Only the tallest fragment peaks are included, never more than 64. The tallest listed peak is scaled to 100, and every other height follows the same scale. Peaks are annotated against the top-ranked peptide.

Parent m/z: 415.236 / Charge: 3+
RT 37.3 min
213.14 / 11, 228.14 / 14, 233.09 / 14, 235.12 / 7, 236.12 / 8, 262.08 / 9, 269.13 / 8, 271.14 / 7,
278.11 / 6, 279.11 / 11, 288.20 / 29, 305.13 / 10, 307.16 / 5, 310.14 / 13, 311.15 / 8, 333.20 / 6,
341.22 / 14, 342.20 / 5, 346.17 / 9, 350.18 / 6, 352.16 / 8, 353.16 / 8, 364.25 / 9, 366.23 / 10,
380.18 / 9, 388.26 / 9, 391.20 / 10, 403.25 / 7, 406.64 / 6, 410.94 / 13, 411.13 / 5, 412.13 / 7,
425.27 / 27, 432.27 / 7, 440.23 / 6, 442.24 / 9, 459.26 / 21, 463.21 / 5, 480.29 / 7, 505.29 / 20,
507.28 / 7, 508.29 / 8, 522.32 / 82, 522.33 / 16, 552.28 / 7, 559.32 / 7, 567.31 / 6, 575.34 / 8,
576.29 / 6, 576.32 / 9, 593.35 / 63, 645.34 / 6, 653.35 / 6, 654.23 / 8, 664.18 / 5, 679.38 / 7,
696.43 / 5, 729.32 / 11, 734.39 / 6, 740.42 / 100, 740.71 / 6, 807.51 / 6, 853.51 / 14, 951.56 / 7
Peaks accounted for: {"288.20": "y2", "425.27": "y3", "213.14": "y3 2+", "522.32": "y4", "593.35": "y5", "740.42": "y6", "853.51": "y7", "278.11": "b2", "391.20": "b3", "505.29": "y4-NH3", "576.32": "y5-NH3", "228.14": "internal NL", "235.12": "internal PH"}
Best hit: YNLIFAPHIR
ID confidence: secure
Alternative assignments: -
Mods: none
Elemental formula: C60H90N16O13
Intensity explained: 48%
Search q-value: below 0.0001
From protein: Glycerophosphotransferase-related protein (CCNA_01225, A0A0H3C7F6)
Protein's organism: Caulobacter vibrioides

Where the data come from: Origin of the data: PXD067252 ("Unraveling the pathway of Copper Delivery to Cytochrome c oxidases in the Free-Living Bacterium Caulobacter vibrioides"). The sample was taken from Caulobacter vibrioides NA1000. Sample conditions: strain: NA1000; material: whole cells. The peptides come from proteins digested with trypsin. Spectrometer: timsTOF Pro.